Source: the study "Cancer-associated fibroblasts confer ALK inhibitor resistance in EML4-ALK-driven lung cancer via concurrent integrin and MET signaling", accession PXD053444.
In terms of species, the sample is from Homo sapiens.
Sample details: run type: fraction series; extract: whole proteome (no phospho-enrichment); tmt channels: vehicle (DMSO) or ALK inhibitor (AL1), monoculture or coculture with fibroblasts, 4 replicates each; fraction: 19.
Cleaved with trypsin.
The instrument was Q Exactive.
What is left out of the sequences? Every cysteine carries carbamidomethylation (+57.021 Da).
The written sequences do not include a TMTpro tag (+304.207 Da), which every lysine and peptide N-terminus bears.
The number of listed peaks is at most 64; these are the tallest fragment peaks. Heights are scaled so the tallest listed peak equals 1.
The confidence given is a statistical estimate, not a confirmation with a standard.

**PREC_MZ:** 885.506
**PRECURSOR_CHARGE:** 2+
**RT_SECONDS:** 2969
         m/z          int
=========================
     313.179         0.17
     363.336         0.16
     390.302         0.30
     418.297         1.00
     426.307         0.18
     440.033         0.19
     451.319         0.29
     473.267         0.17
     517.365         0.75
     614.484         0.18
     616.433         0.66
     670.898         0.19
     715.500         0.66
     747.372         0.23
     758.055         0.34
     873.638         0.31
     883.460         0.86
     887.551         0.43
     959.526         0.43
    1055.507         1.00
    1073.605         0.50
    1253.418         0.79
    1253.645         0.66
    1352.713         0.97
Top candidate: IVVVGDSQCGK, very strong, 99%
Modifications: only the fixed ones; Elemental formula: C64[13C]14H134N16[15N]4O23S; Monoisotopic mass: 1769.0003 Da; Matched intensity: 66%; Taxon: Homo sapiens; Precursor neutral mass: 1768.997 Da; Residues the ladder does not order: G5-D6, S7-G10
Assignments: a1 at 390.302, b1 at 418.297, y1 at 451.319, b2 at 517.365, b3 at 616.433, b4 at 715.500, y5 at 883.460, b6 at 887.551, y7 at 1055.507, y9 at 1253.645, y10 at 1352.713